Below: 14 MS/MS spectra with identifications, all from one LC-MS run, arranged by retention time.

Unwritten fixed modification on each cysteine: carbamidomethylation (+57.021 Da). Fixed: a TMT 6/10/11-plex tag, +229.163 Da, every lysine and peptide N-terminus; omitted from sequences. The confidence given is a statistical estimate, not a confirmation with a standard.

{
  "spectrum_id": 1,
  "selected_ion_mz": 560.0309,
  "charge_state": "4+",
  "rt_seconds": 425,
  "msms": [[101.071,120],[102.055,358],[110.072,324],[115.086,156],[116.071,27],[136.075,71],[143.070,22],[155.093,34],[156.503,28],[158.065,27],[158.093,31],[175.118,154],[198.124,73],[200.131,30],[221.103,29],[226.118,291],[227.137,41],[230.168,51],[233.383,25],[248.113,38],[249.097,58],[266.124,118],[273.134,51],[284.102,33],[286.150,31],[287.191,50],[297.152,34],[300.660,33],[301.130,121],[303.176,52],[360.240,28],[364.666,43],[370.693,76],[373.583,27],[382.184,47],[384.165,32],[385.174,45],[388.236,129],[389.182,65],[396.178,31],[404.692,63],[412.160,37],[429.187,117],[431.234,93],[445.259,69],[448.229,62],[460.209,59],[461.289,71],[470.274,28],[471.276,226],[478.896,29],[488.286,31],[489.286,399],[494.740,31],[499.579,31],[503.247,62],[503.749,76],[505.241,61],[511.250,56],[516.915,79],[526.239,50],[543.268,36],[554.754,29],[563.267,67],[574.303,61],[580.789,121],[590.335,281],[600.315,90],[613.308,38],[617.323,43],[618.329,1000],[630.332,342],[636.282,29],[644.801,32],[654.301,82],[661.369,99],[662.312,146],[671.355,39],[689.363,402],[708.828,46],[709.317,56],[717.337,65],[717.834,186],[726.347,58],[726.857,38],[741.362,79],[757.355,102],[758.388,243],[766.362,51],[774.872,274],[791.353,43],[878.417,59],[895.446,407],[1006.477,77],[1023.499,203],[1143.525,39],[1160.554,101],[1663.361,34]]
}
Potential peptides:
1. GTTEAPQYHQHQAQQQR - confident, 99%
Modifications: only the fixed ones
Formula: C91[13C]4H146N31[15N]O31
Error: +0.4 ppm
Explained intensity: 78%
Stretches of unproven order: A13-Q14
Annotation:
  101.071 immonium Q
  102.055 immonium E
  110.072 immonium H
  136.075 immonium Y
  158.093 y1-17
  175.118 y1
  198.124 int PQ-28
  226.118 int PQ
  230.168 cleaved tag
  266.124 int HQ
  273.134 int YH-28
  286.150 y2-17
  287.191 b1
  297.152 int APQ
  301.130 int YH
  303.176 y2
  360.240 a2
  388.236 b2
  389.182 int PQY
  429.187 int QYH
  431.234 y3
  448.229 y7^2+
  461.289 a3
  471.276 b3-18
  489.286 b3
  516.915 y12^3+
  526.239 int PQYH
  580.789 y9^2+
  590.335 a4
  600.315 b4-18
  613.308 y5-17
  618.329 b4
  630.332 y5
  654.301 int PQYHQ
  661.369 a5
  662.312 y10^2+
  671.355 b5-18
  689.363 b5
  717.834 y11-17^2+
  726.347 y11^2+
  741.362 y6-17
  758.388 y6
  766.362 y12-17^2+
  774.872 y12^2+
  791.353 int PQYHQH
  878.417 y7-17
  895.446 y7
  1006.477 y8-17
  1023.499 y8
  1143.525 y9-17
  1160.554 y9

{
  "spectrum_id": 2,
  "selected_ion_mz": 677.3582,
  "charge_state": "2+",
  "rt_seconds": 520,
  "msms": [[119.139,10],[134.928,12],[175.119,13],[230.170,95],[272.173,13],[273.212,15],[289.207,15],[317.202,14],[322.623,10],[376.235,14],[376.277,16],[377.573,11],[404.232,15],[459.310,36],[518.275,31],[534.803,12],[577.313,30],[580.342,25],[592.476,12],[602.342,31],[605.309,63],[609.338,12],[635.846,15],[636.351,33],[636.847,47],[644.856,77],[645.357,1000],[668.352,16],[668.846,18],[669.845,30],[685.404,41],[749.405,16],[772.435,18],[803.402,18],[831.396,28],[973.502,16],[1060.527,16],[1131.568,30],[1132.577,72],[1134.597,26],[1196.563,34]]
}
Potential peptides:
1. SSNSPEM(+15.99)K - probable, 90%
Modifications: oxidation on M7
Formula: C50[13C]8H98N12[15N]2O20S
Error: +0.5 ppm
Explained intensity: 72%
Stretches of unproven order: P5-E6
Annotation:
  230.170 cleaved tag
  289.207 a1
  317.202 b1
  376.235 a2
  376.277 y1
  404.232 b2
  459.310 y2-64
  518.275 b3
  577.313 a4
  605.309 b4
  645.357 precursor-64^2+
  668.352 precursor-18^2+
  668.846 precursor-17^2+
  685.404 y4-64
  749.405 y4
  772.435 y5-64
  803.402 a6
  831.396 b6

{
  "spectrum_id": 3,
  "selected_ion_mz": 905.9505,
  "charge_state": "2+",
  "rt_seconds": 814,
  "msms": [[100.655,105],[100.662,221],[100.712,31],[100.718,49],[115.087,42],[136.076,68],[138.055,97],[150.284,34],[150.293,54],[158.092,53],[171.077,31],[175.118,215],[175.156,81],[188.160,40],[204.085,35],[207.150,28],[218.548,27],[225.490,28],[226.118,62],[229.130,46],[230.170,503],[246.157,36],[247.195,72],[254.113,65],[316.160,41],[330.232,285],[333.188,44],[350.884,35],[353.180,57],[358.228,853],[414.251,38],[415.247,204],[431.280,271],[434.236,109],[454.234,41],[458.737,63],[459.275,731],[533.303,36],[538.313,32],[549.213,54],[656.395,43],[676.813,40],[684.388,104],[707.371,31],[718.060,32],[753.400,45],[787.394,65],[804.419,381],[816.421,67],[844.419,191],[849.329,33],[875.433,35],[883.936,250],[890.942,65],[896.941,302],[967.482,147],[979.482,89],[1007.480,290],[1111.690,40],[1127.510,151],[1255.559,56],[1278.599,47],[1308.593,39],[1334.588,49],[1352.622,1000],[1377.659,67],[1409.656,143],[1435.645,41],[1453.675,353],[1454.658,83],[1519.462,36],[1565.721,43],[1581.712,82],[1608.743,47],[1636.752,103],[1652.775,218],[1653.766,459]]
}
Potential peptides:
1. QTPQCYPSSVTSAR - confident, 99%
Modifications: only the fixed ones
Formula: C73[13C]4H124N21[15N]O26S
Error: -1.0 ppm
Explained intensity: 68%
Stretches of unproven order: none
Annotation:
  136.076 immonium Y
  158.092 y1-17
  175.118 y1
  226.118 int PQ
  229.130 y2-17
  230.170 cleaved tag
  246.157 y2
  316.160 y3-17
  330.232 a1
  333.188 y3
  358.228 b1
  431.280 a2
  434.236 y4
  459.275 b2
  533.303 y5
  538.313 b3-18
  549.213 int PQCY
  656.395 a4
  676.813 y12^2+
  684.388 b4
  707.371 y7
  787.394 y8-17
  804.419 y8
  816.421 a5
  844.419 b5
  896.941 precursor-18^2+
  967.482 y9
  979.482 a6
  1007.480 b6
  1127.510 y10
  1255.559 y11
  1278.599 b9
  1352.622 y12
  1377.659 b10
  1435.645 y13-18
  1453.675 y13
  1565.721 b12

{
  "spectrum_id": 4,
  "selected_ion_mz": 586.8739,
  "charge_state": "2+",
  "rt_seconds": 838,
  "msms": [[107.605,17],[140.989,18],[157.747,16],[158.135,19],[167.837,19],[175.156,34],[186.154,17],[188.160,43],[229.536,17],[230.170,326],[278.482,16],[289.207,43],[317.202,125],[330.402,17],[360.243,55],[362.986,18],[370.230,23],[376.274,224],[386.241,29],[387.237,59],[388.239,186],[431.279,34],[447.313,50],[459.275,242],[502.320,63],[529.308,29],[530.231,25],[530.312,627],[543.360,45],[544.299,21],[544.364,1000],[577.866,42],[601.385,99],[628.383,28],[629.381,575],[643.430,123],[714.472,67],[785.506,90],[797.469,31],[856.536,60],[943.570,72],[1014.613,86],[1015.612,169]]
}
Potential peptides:
1. SAAAVPAK - confident, 99%
Modifications: only the fixed ones
Formula: C47[13C]8H95N11[15N]2O14
Error: +0.2 ppm
Explained intensity: 83%
Stretches of unproven order: none
Annotation:
  230.170 cleaved tag
  289.207 a1
  317.202 b1
  360.243 a2
  370.230 b2-18
  376.274 y1
  388.239 b2
  431.279 a3
  447.313 y2
  459.275 b3
  502.320 a4
  530.312 b4
  544.364 y3
  577.866 precursor-18^2+
  601.385 a5
  629.381 b5
  643.430 y4
  714.472 y5
  785.506 y6
  797.469 b7
  856.536 y7

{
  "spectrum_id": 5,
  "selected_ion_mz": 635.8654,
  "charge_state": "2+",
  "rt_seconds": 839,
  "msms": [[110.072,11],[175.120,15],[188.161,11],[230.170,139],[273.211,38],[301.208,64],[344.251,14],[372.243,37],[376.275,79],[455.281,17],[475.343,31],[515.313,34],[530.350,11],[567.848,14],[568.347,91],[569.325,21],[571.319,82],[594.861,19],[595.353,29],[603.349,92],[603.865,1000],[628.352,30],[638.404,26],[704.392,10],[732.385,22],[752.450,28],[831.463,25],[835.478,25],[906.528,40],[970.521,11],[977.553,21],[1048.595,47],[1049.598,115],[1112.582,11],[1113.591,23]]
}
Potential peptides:
1. AAM(+15.99)NYVK - probable, 90%
Modifications: oxidation on M3
Formula: C51[13C]8H97N11[15N]2O15S
Error: +0.4 ppm
Explained intensity: 69%
Stretches of unproven order: none
Annotation:
  230.170 cleaved tag
  273.211 a1
  301.208 b1
  344.251 a2
  372.243 b2
  376.275 y1
  455.281 b3-64
  475.343 y2
  569.325 b4-64
  603.865 precursor-64^2+
  638.404 y3
  732.385 b5-64
  752.450 y4
  906.528 y6-64
  970.521 y6

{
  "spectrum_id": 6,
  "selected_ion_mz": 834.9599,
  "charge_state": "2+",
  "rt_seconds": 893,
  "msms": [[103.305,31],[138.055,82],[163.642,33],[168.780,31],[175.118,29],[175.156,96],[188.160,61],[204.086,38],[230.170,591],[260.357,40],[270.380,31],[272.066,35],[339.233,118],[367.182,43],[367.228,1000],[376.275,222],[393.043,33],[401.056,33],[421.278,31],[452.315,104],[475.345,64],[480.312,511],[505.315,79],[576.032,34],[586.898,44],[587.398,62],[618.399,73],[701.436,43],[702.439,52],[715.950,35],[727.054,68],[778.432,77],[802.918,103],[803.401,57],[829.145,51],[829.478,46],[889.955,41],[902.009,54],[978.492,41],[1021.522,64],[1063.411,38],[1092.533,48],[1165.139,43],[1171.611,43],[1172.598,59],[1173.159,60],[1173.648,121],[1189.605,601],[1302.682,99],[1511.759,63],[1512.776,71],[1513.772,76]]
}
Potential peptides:
1. HIPANECIEK - confident, 99%
Modifications: only the fixed ones
Formula: C67[13C]8H123N17[15N]2O21S
Error: -1.1 ppm
Explained intensity: 63%
Stretches of unproven order: P3-A4, N5-E6
Annotation:
  230.170 cleaved tag
  339.233 a1
  367.228 b1
  376.275 y1
  452.315 a2
  480.312 b2
  505.315 y2
  618.399 y3
  778.432 y4
  1021.522 y6
  1189.605 y8
  1302.682 y9

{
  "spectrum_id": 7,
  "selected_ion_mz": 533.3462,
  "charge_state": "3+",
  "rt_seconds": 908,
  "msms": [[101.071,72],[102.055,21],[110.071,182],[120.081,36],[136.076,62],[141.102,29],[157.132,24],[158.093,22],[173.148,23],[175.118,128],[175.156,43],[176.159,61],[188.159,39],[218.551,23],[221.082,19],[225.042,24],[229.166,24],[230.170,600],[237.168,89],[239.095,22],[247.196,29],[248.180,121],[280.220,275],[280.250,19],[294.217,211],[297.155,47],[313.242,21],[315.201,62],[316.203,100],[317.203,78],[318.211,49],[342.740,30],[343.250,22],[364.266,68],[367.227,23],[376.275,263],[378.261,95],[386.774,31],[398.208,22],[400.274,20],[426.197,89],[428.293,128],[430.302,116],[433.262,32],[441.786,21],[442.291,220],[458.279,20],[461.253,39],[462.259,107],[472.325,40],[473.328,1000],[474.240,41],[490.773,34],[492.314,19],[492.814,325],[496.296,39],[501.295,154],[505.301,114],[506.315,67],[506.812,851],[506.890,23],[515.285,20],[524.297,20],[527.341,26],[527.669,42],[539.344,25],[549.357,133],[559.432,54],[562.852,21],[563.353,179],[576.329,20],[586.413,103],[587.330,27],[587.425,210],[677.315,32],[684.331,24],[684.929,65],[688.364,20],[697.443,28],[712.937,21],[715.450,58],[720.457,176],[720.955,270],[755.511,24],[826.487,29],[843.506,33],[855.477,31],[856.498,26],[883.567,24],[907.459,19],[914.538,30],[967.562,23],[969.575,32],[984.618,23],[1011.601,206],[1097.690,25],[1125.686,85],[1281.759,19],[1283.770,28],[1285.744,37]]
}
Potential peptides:
1. KPAQEIPK - confident, 99%
Modifications: only the fixed ones
Formula: C65[13C]12H131N14[15N]3O18
Error: -0.2 ppm
Explained intensity: 52%
Stretches of unproven order: none
Annotation:
  101.071 immonium Q
  102.055 immonium E
  230.170 cleaved tag
  237.168 y2^2+
  294.217 b1^2+
  297.155 int PAQ
  342.740 b2^2+
  376.275 y1
  378.261 b3^2+
  426.197 int PAQE
  442.291 b4^2+
  473.328 y2
  506.812 b5^2+
  527.341 precursor-18^3+
  527.669 precursor-17^3+
  559.432 a1
  563.353 b6^2+
  586.413 y3
  587.425 b1
  697.443 y4-18
  715.450 y4
  755.511 b3
  826.487 y5-17
  843.506 y5
  883.567 b4
  914.538 y6
  1011.601 y7

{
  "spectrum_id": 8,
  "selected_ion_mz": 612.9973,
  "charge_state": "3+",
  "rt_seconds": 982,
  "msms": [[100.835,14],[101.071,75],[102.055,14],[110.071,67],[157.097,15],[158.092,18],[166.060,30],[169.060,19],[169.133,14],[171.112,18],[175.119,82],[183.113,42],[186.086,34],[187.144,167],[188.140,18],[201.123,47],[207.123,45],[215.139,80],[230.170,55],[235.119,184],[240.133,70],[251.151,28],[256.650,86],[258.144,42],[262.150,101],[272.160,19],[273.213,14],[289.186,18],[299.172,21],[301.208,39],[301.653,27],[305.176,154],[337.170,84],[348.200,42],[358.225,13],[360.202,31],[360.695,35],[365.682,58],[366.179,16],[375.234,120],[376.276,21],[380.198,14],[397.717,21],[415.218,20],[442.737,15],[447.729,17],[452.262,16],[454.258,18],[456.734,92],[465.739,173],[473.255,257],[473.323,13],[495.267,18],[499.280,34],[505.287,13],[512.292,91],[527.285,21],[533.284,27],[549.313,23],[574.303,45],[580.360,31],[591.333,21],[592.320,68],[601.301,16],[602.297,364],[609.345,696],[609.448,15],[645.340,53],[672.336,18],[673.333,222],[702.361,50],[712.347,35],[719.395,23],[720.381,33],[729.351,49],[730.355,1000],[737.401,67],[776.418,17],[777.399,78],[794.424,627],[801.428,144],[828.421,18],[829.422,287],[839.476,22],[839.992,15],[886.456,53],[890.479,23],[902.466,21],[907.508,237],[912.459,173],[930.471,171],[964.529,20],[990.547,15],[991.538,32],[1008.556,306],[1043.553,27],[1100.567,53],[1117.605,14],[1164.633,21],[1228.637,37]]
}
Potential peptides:
1. AGDEAGVTLGQPHLSR - confident, 99%
Modifications: only the fixed ones
Formula: C75[13C]4H130N23[15N]O26
Error: +0.4 ppm
Explained intensity: 86%
Stretches of unproven order: none
Annotation:
  101.071 immonium Q
  102.055 immonium E
  110.071 immonium H
  157.097 int GV
  158.092 y1-17
  171.112 int LG
  175.119 y1
  183.113 int VT-18
  186.086 int GQ
  187.144 int TL-28
  201.123 int VT
  207.123 int PH-28
  215.139 int TL
  230.170 cleaved tag
  235.119 int PH
  240.133 int GVT-18
  251.151 int HL
  256.650 y4^2+
  258.144 int GVT
  262.150 y2
  272.160 int TLG
  273.213 a1
  299.172 int LGQ
  301.208 b1
  305.176 y5^2+
  348.200 int PHL
  358.225 b2
  360.202 y6-18^2+
  360.695 y6-17^2+
  375.234 y3
  397.717 y7^2+
  454.258 y8^2+
  473.255 b3
  495.267 y4-17
  512.292 y4
  574.303 a4
  591.333 y5-18
  592.320 y5-17
  602.297 b4
  609.345 y5
  645.340 a5
  673.333 b5
  702.361 a6
  712.347 b6-18
  719.395 y6-18
  720.381 y6-17
  730.355 b6
  737.401 y6
  776.418 y7-18
  777.399 y7-17
  794.424 y7
  801.428 a7
  829.422 b7
  890.479 y8-17
  907.508 y8
  912.459 b8-18
  930.471 b8
  990.547 y9-18
  991.538 y9-17
  1008.556 y9
  1043.553 b9
  1100.567 b10
  1228.637 b11

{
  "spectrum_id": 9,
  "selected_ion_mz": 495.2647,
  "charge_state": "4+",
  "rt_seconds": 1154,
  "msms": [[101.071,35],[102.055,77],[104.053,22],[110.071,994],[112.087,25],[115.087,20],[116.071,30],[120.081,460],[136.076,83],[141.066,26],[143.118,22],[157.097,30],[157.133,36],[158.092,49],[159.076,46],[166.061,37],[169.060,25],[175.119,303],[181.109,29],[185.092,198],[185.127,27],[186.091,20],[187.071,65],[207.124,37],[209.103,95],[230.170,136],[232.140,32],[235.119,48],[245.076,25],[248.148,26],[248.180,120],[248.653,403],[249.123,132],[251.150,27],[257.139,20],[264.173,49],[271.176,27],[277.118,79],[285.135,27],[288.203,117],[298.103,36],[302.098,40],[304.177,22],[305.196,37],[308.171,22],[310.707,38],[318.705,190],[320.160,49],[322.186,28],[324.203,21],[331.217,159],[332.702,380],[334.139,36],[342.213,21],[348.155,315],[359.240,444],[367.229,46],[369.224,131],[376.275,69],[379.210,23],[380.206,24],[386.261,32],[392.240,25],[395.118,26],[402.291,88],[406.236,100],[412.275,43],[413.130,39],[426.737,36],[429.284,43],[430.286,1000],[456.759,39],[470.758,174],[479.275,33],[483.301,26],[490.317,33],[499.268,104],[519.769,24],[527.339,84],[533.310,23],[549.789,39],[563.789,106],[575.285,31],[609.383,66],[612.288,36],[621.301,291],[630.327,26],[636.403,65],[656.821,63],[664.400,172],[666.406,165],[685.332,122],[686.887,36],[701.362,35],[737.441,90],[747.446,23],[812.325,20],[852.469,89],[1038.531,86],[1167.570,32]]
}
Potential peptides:
1. TVPHFEGEDAGLHALR - confident, 99%
Modifications: only the fixed ones
Formula: C85[13C]4H137N24[15N]O26
Error: +1.3 ppm
Explained intensity: 79%
Stretches of unproven order: none
Annotation:
  102.055 immonium E
  110.071 immonium H
  112.087 immonium R-17
  120.081 immonium F
  157.133 int AL-28
  158.092 y1-17
  159.076 int EG-28
  169.060 int EG-18
  175.119 y1
  181.109 int HA-28
  185.127 int AL
  187.071 int EG
  207.124 int PH-28
  209.103 int HA
  230.170 cleaved tag
  235.119 int PH
  245.076 int ED
  248.653 y4^2+
  249.123 int FE-28
  251.150 int LH
  257.139 int HF-28
  271.176 y2-17
  277.118 int FE
  285.135 int HF
  288.203 y2
  302.098 int GED
  305.196 y5^2+
  308.171 int GLH
  322.186 int LHA
  331.217 b1
  332.702 b4^2+
  334.139 int FEG
  342.213 y3-17
  359.240 y3
  369.224 y7^2+
  379.210 int AGLH
  402.291 a2
  406.236 b5^2+
  412.275 b2-18
  426.737 y8^2+
  430.286 b2
  470.758 b6^2+
  479.275 y4-17
  499.268 b7^2+
  519.769 y10^2+
  527.339 b3
  563.789 b8^2+
  575.285 y11-18^2+
  609.383 y5
  621.301 b9^2+
  636.403 a4
  656.821 b10^2+
  664.400 b4
  666.406 y6
  685.332 b11^2+
  737.441 y7
  852.469 y8
  1038.531 y10
  1167.570 y11

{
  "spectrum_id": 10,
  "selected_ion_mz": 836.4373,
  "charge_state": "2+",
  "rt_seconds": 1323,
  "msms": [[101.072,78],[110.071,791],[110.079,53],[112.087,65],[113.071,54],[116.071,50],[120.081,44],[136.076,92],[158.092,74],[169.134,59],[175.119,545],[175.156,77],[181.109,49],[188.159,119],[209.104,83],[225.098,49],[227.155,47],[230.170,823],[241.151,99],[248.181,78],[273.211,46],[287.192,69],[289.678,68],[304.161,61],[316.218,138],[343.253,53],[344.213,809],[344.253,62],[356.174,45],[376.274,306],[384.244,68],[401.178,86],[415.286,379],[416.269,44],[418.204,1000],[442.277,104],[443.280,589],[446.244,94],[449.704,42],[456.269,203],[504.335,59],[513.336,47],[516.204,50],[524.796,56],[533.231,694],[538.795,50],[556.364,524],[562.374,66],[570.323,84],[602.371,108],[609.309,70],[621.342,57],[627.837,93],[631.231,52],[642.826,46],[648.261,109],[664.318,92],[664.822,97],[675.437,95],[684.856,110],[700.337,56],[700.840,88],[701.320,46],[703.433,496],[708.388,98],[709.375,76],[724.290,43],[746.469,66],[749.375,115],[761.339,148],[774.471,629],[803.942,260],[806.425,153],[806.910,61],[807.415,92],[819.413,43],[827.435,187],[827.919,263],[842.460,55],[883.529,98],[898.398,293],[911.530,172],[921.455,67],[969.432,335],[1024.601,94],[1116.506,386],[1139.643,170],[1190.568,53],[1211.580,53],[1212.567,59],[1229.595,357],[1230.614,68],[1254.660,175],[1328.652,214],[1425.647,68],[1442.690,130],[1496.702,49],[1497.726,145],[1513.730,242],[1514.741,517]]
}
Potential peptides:
1. NVLFAHLDDNER - confident, 99%
Modifications: only the fixed ones
Formula: C70[13C]4H115N20[15N]O23
Error: +1.3 ppm
Explained intensity: 70%
Stretches of unproven order: none
Annotation:
  110.071 immonium H
  112.087 immonium R-17
  120.081 immonium F
  158.092 y1-17
  175.119 y1
  181.109 int AH-28
  209.104 int AH
  230.170 cleaved tag
  304.161 y2
  316.218 a1
  344.213 b1
  356.174 int FAH
  401.178 y3-17
  415.286 a2
  418.204 y3
  443.280 b2
  449.704 y7^2+
  456.269 b6^2+
  516.204 y4-17
  533.231 y4
  556.364 b3
  570.323 b8^2+
  627.837 b9^2+
  631.231 y5-17
  648.261 y5
  675.437 a4
  684.856 b10^2+
  703.433 b4
  749.375 b11^2+
  761.339 y6
  774.471 b5
  827.435 precursor-18^2+
  827.919 precursor-17^2+
  883.529 a6
  898.398 y7
  911.530 b6
  969.432 y8
  1024.601 b7
  1116.506 y9
  1139.643 b8
  1211.580 y10-18
  1212.567 y10-17
  1229.595 y10
  1254.660 b9
  1328.652 y11

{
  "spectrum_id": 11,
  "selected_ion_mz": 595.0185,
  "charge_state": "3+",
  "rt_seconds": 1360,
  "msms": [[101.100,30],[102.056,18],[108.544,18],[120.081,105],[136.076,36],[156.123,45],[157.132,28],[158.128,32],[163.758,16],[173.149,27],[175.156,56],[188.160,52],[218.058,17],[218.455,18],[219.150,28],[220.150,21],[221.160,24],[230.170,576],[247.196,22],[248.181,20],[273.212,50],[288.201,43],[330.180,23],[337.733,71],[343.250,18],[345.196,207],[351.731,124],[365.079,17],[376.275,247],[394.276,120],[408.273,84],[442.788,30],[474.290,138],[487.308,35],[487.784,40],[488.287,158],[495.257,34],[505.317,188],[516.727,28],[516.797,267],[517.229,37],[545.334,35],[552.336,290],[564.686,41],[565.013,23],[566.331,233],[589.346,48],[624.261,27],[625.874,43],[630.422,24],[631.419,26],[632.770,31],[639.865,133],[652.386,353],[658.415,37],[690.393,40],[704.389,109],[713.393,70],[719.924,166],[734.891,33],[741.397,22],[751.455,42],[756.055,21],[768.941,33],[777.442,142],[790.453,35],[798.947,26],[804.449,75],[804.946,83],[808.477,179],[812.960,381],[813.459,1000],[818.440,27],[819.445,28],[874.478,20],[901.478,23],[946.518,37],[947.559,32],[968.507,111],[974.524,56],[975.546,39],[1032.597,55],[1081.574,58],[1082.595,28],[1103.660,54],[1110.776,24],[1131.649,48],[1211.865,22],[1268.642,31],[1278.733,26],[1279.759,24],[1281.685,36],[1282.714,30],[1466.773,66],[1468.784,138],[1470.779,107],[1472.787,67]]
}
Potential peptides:
1. DKLCGVFEK - confident, 99%
Modifications: only the fixed ones
Formula: C72[13C]12H138N15[15N]3O21S
Error: +1.0 ppm
Explained intensity: 44%
Stretches of unproven order: none
Annotation:
  102.056 immonium E
  120.081 immonium F
  230.170 cleaved tag
  345.196 b1
  351.731 b2^2+
  376.275 y1
  408.273 b3^2+
  487.308 y2-18
  488.287 b4^2+
  505.317 y2
  516.797 b5^2+
  566.331 b6^2+
  589.346 precursor-17^3+
  639.865 b7^2+
  652.386 y3
  704.389 b8^2+
  719.924 y8^2+
  751.455 y4
  808.477 y5
  968.507 y6
  1032.597 b5
  1103.660 a6
  1131.649 b6
  1278.733 b7

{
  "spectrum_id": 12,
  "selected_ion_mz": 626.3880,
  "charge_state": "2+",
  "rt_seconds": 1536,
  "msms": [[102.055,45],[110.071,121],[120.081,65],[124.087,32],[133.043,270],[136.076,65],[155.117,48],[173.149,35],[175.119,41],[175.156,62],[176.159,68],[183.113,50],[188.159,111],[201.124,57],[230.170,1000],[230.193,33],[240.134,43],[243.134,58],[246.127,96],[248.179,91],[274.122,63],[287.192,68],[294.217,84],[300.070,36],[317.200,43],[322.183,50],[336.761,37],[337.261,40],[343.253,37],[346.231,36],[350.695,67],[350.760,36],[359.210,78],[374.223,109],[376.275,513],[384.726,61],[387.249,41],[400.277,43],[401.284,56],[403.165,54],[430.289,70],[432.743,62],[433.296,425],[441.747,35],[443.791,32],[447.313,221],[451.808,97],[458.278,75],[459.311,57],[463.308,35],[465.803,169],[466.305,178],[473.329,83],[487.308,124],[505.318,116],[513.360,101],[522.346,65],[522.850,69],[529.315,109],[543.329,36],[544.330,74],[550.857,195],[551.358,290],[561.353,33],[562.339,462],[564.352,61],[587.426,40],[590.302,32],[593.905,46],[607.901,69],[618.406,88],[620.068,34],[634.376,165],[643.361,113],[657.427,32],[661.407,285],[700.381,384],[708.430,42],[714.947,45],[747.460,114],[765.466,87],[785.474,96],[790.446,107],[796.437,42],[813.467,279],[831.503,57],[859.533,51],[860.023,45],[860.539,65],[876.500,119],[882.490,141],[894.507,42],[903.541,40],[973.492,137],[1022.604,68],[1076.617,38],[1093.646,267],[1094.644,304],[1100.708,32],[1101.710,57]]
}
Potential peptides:
1. GSLFLEK - confident, 99%
Modifications: only the fixed ones
Formula: C53[13C]8H100N10[15N]2O15
Error: -2.1 ppm
Explained intensity: 26%
Stretches of unproven order: none
Annotation:
  102.055 immonium E
  120.081 immonium F
  230.170 cleaved tag
  287.192 b1
  346.231 a2
  374.223 b2
  376.275 y1
  459.311 a3
  487.308 b3
  505.318 y2
  618.406 y3
  634.376 b4
  747.460 b5
  765.466 y4
  860.539 y5-18
  876.500 b6
Likely co-fragmented peptide: EVANGLCLEVEGK [z=3] - y2 433.296, b2 458.278, b3 529.315, y3 562.339, b4 643.361, y4 661.407, b5 700.381, y5 790.446, b6 813.467, b7 973.492

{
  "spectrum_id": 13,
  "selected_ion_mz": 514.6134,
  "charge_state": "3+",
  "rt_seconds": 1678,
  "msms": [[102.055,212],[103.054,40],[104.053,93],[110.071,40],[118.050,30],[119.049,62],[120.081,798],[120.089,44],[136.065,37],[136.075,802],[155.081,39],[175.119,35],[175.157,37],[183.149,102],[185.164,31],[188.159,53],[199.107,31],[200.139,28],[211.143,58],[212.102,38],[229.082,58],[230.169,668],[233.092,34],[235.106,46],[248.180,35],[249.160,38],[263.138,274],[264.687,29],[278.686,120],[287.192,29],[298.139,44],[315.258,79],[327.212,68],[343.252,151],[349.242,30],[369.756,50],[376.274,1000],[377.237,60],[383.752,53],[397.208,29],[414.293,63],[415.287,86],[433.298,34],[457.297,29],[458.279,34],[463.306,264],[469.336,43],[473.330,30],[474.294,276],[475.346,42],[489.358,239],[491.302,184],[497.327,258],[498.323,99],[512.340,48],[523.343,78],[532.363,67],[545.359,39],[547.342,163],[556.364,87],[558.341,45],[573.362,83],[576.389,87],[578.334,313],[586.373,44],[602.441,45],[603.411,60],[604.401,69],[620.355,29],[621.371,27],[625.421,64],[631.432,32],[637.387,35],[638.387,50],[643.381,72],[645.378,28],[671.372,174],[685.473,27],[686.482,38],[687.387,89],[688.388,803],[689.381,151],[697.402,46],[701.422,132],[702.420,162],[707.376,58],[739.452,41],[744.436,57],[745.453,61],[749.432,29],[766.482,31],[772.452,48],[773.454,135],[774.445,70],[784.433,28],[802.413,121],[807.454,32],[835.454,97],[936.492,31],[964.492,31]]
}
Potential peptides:
1. LMVDFESDK - confident, 99%
Modifications: only the fixed ones
Formula: C63[13C]8H114N12[15N]2O21S
Error: -1.9 ppm
Explained intensity: 43%
Stretches of unproven order: none
Annotation:
  102.055 immonium E
  104.053 immonium M
  120.081 immonium F
  230.169 cleaved tag
  315.258 a1
  343.252 b1
  376.274 y1
  474.294 b2
  491.302 y2
  573.362 b3
  578.334 y3
  688.388 b4
  707.376 y4
  835.454 b5
  964.492 b6

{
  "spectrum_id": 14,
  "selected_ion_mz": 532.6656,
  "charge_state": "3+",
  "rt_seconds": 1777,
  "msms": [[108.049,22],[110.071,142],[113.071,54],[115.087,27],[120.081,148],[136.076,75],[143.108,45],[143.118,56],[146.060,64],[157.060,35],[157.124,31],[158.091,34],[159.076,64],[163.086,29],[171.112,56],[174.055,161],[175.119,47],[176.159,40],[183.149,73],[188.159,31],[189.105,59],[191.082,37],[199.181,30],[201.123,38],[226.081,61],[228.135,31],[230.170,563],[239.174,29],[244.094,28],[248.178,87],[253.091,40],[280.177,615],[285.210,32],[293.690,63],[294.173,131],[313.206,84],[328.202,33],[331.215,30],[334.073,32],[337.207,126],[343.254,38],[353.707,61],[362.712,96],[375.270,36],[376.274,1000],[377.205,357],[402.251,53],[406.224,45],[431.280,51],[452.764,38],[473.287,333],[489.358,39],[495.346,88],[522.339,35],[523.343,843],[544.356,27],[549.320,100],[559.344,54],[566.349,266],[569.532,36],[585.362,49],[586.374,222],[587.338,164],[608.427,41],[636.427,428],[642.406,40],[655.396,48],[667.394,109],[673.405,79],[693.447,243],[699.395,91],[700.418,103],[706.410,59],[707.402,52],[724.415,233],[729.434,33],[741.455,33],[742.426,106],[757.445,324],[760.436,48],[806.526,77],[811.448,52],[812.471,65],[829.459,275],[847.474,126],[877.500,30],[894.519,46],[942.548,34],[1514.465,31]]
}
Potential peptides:
1. TAAISSSLLFK - confident, 99%
Modifications: only the fixed ones
Formula: C68[13C]8H128N14[15N]2O20
Error: +3.1 ppm
Explained intensity: 42%
Stretches of unproven order: none
Annotation:
  120.081 immonium F
  230.170 cleaved tag
  331.215 b1
  376.274 y1
  402.251 b2
  473.287 b3
  523.343 y2
  586.374 b4
  636.427 y3
  655.396 b5-18
  673.405 b5
  742.426 b6-18
  760.436 b6
  829.459 b7-18
  847.474 b7
  942.548 b8-18

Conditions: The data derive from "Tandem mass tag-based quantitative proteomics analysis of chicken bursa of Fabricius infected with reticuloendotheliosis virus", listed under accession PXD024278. The origin of the sample is Gallus gallus. Experimental condition: strain: specific-pathogen-free chicken; material: bursa of Fabricius; fraction: 8. The protein sample was treated with trypsin for digestion. Recorded with HCD fragmentation (instrument: Q Exactive Plus).